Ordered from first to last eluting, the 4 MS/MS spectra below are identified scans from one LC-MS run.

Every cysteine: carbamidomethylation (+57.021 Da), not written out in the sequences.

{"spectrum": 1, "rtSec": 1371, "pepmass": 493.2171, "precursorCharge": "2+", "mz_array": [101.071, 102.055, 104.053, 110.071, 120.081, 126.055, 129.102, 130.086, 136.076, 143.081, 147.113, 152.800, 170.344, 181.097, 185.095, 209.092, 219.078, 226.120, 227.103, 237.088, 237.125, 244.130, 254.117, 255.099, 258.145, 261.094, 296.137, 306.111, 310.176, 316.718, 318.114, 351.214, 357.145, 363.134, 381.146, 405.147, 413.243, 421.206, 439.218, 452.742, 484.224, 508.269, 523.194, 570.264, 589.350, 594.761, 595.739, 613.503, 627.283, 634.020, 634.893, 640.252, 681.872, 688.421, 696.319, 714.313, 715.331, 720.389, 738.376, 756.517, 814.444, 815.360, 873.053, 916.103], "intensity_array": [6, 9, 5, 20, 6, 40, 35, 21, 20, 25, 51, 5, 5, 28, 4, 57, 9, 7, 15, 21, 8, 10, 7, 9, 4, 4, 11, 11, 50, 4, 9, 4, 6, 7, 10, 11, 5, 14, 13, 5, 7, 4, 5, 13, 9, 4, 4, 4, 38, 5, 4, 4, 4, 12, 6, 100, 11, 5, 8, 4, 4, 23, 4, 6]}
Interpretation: [+42.0106]-QTSGMEYK - 0.99
PTMs: acetylation on the N-terminus; Neutral mass: 984.420 Da
Annotation: {"101.071": "immonium Q", "102.055": "immonium E", "104.053": "immonium M", "129.102": "y1-H2O", "130.086": "y1-NH3", "136.076": "immonium Y", "143.081": "a1", "147.113": "y1", "244.130": "a2", "254.117": "b2-H2O", "255.099": "b2-NH3", "310.176": "y2", "318.114": "internal-GME", "405.147": "internal-SGME", "421.206": "y3-H2O", "439.218": "y3", "570.264": "y4", "627.283": "y5", "714.313": "y6", "815.360": "y7"}

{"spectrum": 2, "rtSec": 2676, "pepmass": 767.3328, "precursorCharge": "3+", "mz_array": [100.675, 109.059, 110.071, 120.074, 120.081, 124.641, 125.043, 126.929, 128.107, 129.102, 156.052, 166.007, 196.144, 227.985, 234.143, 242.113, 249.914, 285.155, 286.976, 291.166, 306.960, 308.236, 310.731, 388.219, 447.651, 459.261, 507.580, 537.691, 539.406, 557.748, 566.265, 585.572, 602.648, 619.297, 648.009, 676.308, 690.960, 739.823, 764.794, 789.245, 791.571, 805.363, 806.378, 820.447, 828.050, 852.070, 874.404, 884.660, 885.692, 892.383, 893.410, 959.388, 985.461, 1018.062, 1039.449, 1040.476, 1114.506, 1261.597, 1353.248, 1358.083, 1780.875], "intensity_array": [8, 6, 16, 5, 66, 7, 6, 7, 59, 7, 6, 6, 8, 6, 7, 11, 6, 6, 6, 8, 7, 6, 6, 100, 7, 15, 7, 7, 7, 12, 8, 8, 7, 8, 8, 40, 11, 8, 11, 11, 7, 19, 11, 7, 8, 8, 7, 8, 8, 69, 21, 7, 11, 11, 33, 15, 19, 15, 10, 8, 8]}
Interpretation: [+42.0106]-INHCRFDEFFSEGCAPGSK - 0.99
PTMs: acetylation on the N-terminus; Neutral mass: 2298.977 Da
Annotation: {"110.071": "immonium H", "120.081": "immonium F", "128.107": "a1", "129.102": "y1-H2O", "234.143": "y2", "242.113": "internal-PGS", "291.166": "y3", "388.219": "y4", "459.261": "y5", "557.748": "b8(2+)", "619.297": "y6", "676.308": "y7", "739.823": "b11-NH3(2+)", "805.363": "y8", "892.383": "y9", "1039.449": "y10"}

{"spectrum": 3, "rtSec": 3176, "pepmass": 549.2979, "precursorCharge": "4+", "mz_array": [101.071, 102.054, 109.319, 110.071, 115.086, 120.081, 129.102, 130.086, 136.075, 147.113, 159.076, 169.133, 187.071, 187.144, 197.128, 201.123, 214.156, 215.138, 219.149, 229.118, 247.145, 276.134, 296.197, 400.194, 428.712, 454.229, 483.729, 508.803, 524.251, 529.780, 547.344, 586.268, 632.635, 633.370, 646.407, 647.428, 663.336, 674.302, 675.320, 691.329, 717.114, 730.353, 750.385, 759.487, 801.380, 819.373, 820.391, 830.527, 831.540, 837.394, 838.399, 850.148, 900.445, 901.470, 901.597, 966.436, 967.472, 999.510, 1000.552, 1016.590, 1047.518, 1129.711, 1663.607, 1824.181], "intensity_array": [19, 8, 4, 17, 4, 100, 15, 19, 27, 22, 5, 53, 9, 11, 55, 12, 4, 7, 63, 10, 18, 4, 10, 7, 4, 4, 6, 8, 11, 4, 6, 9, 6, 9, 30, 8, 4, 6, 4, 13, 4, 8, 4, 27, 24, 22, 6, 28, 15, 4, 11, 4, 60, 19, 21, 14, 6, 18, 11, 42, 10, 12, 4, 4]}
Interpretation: VFQDRQYQIDAAIVRIMK - 0.90
PTMs: none; Neutral mass: 2193.162 Da
Annotation: {"101.071": "immonium Q", "120.081": "immonium F", "129.102": "y1-H2O", "130.086": "y1-NH3", "136.075": "immonium Y", "147.113": "y1", "159.076": "internal-DA-CO", "187.071": "internal-DA", "201.123": "internal-ID-CO", "219.149": "a2", "229.118": "internal-ID", "247.145": "b2", "276.134": "internal-FQ", "400.194": "internal-QDR", "508.803": "y9(2+)", "524.251": "b8-H2O(2+)", "547.344": "y4", "646.407": "y5", "759.487": "y6", "830.527": "y7", "1016.590": "y9", "1047.518": "b8-H2O"}

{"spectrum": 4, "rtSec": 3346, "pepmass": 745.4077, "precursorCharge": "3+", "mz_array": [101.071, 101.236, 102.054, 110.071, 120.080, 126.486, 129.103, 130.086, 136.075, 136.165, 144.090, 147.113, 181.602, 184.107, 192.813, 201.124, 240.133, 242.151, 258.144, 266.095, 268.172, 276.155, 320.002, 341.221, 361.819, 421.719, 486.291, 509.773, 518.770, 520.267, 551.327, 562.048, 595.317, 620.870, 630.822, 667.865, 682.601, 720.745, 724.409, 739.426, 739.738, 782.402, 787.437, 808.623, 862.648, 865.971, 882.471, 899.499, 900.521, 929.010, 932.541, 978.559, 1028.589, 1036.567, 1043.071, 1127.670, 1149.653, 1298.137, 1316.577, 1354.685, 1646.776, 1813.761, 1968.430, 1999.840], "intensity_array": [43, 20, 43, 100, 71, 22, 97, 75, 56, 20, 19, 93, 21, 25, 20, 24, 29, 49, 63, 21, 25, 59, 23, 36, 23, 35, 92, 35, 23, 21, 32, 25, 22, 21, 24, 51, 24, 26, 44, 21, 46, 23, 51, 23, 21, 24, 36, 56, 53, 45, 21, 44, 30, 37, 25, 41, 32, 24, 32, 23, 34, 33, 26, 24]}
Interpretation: QMLERIQHAVQLATEPLEK - 0.90
PTMs: none; Neutral mass: 2233.201 Da
Annotation: {"101.071": "a1", "102.054": "immonium E", "110.071": "immonium H", "129.103": "y1-H2O", "130.086": "y1-NH3", "147.113": "y1", "258.144": "y2-H2O", "276.155": "y2", "341.221": "internal-VQL", "486.291": "y4", "509.773": "b8-H2O(2+)", "518.770": "b8(2+)", "595.317": "b10-NH3(2+)", "667.865": "b11(2+)", "724.409": "b12(2+)", "739.738": "p-NH3(3+)", "865.971": "b15-H2O(2+)", "900.521": "y8"}

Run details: The analysed material came from Homo sapiens. Proteolysis was carried out with trypsin. MS/MS fragmentation: HCD.